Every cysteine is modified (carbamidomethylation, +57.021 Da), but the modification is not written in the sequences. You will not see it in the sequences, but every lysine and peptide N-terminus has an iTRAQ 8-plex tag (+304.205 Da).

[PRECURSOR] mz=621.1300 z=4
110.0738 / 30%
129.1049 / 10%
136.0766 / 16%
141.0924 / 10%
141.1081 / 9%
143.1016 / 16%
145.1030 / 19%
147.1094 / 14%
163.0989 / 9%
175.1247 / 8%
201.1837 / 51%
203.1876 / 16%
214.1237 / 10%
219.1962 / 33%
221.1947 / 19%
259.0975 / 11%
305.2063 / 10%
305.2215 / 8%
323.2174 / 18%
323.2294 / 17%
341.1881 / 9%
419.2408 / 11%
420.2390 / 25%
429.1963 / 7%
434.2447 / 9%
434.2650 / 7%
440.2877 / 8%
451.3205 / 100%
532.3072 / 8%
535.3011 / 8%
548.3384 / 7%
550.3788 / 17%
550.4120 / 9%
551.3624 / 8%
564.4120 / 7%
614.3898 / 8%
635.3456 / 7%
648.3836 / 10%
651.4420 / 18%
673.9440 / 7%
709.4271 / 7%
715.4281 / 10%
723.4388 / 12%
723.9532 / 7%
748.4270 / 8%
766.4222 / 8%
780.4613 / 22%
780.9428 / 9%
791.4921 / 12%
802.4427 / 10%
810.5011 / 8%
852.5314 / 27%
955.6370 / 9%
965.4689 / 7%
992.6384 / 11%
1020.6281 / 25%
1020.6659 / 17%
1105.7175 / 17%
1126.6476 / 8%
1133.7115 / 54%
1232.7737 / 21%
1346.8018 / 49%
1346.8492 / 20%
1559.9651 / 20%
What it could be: {"DKPAIVNVNIGTTVK": 0.99}
Modified residues: only the fixed ones; Chemical formula: C90[13C]21H193N28[15N]3O31; Error: -7.5 ppm; Share of listed intensity explained: 41%; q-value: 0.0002; Observed mass: 2480.491 Da
Fragment annotation: 420.2390 = b1, 451.3205 = y1, 550.3788 = y2, 651.4420 = y3, 723.4388 = b8++, 780.4613 = b9++, 791.4921 = y5-H2O, 852.5314 = b2, 1020.6281 = b4, 1105.7175 = a5, 1133.7115 = b5, 1232.7737 = b6, 1346.8018 = b7, 1559.9651 = b9

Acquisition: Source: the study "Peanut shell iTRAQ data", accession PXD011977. The analysed material came from Arachis hypogaea. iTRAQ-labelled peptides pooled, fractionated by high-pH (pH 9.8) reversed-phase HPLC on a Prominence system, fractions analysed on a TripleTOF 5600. Protein cleavage by trypsin. The data come from TripleTOF 5600.